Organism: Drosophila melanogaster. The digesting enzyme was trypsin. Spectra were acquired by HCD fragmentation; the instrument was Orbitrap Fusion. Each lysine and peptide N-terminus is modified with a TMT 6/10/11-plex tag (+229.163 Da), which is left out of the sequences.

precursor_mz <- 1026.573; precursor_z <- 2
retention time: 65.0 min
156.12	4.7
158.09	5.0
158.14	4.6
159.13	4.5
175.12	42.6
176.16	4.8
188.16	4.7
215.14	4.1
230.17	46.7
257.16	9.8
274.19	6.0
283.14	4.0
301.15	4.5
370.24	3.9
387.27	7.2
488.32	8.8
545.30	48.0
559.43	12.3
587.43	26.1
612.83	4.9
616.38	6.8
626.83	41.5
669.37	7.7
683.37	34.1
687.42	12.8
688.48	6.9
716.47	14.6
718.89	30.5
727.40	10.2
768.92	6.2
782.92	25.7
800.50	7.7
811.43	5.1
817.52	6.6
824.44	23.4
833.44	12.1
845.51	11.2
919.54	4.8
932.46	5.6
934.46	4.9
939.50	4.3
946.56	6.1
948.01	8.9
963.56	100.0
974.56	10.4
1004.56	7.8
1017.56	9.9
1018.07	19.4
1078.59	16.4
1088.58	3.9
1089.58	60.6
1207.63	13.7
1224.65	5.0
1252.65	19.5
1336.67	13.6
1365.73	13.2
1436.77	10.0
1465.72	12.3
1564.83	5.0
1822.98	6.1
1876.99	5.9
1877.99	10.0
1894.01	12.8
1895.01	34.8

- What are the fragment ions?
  [(158.09, "y1-NH3"), (175.12, "y1"), (215.14, "internal TL"), (230.17, "intact tag"), (257.16, "y2-NH3"), (274.19, "y2"), (283.14, "internal AQT-H2O"), (301.15, "internal AQT"), (370.24, "y3-NH3"), (387.27, "y3"), (488.32, "y4"), (559.43, "a1"), (587.43, "b1"), (616.38, "y5"), (626.83, "b6++"), (683.37, "b7++"), (687.42, "y6"), (688.48, "a2"), (716.47, "b2"), (718.89, "b8++"), (782.92, "b9++"), (800.50, "y7"), (817.52, "a3"), (824.44, "b10-H2O++"), (833.44, "b10++"), (845.51, "b3"), (946.56, "a4"), (963.56, "y8"), (974.56, "b4"), (1017.56, "precursor-H2O++"), (1018.07, "precursor-NH3++"), (1078.59, "y9"), (1089.58, "b5"), (1207.63, "y10"), (1224.65, "a6"), (1252.65, "b6"), (1336.67, "y11"), (1365.73, "b7"), (1436.77, "b8"), (1465.72, "y12"), (1564.83, "b9")]

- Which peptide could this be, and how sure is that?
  {"KEEEDYIAQTLVR": 0.99}